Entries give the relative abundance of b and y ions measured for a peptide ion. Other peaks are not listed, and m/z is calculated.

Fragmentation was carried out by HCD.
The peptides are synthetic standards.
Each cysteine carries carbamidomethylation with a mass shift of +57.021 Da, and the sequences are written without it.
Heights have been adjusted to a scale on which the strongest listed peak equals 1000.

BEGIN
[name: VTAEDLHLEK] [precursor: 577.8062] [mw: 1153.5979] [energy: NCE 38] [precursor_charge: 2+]
m/z	Relative intensity	annotation
147.113	370	y1
201.123	650	b2
276.155	220	y2
377.708	50	y6++
389.239	430	y3
401.203	40	b4
477.748	90	y8++
526.298	850	y4
528.272	40	y9++
639.382	560	y5
754.409	630	y6
883.452	620	y7
954.489	1000	y8
1055.537	520	y9
END

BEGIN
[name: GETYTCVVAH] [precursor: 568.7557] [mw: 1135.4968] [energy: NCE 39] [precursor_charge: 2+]
m/z	Relative intensity	annotation
156.077	1000	y1
187.071	370	b2
227.114	450	y2
288.119	110	b3
326.182	190	y3
343.668	10	y6++
425.251	70	y4
585.281	100	y5
686.329	130	y6
849.392	30	y7
END

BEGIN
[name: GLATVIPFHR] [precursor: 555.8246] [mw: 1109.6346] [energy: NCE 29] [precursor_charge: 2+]
m/z	Relative intensity	annotation
171.113	70	b2
175.119	60	y1
242.150	50	b3
343.198	50	b4
384.729	10	y6++
435.253	40	y7++
442.266	50	b5
470.772	60	y8++
555.350	240	b6
556.299	1000	y4
669.383	180	y5
768.452	90	y6
869.499	70	y7
940.536	40	y8
END

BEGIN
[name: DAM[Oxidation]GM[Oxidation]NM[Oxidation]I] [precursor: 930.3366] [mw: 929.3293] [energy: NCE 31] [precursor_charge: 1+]
m/z	Relative intensity	annotation
279.137	450	y2
334.107	590	b3
391.128	880	b4
393.180	1000	y3
538.164	630	b5
540.216	260	y4
597.237	440	y5
652.207	450	b6
744.273	290	y6
799.242	430	b7
END

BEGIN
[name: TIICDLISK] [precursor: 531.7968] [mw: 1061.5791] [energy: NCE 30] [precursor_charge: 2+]
m/z	Relative intensity	annotation
147.113	20	y1
215.139	380	b2
234.145	70	y2
328.223	20	b3
347.229	50	y3
424.731	160	y7++
460.313	50	y4
481.273	10	y8++
575.340	90	y5
735.371	410	y6
848.455	1000	y7
961.539	20	y8
END

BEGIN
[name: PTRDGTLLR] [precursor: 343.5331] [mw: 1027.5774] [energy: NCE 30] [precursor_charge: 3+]
m/z	Relative intensity	annotation
175.119	210	y1
178.108	10	b3++
199.108	10	b2
235.622	40	b4++
264.132	10	b5++
288.203	160	y2
314.656	20	b6++
401.287	110	y3
415.746	90	y7++
466.270	1000	y8++
502.335	30	y4
527.257	30	b5
559.356	80	y5
628.305	40	b6
674.383	90	y6
741.389	10	b7
END

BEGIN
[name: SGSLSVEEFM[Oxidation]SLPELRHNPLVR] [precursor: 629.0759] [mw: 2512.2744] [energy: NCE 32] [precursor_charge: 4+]
m/z	Relative intensity	annotation
145.061	50	b2
175.119	90	y1
232.093	100	b3
274.187	10	y2
345.177	20	b4
410.907	60	y10+++
432.209	20	b5
484.324	30	y4
502.809	100	y8++
567.331	30	y9++
575.647	20	y14+++
615.857	1000	y10++
618.661	20	y15+++
672.399	70	y11++
715.915	330	y12++
735.426	30	y6
789.433	160	y13++
862.967	90	y14++
927.488	70	y15++
936.431	30	b9
992.009	80	y16++
1085.060	20	y18++
1170.498	20	b11
END

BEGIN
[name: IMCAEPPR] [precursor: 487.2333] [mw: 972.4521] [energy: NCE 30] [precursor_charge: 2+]
m/z	Relative intensity	annotation
175.119	40	y1
245.132	120	b2
272.172	20	y2
365.171	170	y6++
369.224	530	y3
405.162	60	b3
430.691	100	y7++
498.267	180	y4
569.304	400	y5
729.335	1000	y6
860.375	180	y7
END